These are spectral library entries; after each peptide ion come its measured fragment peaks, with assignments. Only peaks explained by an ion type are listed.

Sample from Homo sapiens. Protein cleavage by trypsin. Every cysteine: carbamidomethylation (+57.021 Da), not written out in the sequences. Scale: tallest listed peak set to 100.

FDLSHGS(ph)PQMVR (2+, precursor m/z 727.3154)
376.186	37	b(3)
463.220	19	b(4)
533.286	14	y(4)
539.721	21	y(9)++
596.270	40	y(10)++
600.271	16	b(5)
630.341	49	y(5)
678.328	100	parent-H3PO4++
718.804	24	parent-NH3++
756.384	24	y(7)-H3PO4
824.297	57	b(7)
893.438	14	y(8)-H3PO4
980.471	18	y(9)-H3PO4
991.420	8	y(8)
1049.405	6	b(9)
1078.462	7	y(9)
Assignment confidence: 99%

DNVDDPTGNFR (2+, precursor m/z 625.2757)
322.185	5	y(2)
330.127	4	internal VDD
426.163	4	b(4)-H2O
427.140	3	b(4)-NH3
436.231	8	y(3)
444.167	7	b(4)
493.247	3	y(4)
510.740	10	y(9)++
559.199	16	b(5)
594.303	4	y(5)
616.264	6	parent-H2O++
616.756	5	parent-NH3++
674.328	4	y(6)-NH3
691.354	100	y(6)
806.374	7	y(7)
921.406	82	y(8)
1020.467	5	y(9)
Assignment confidence: 99%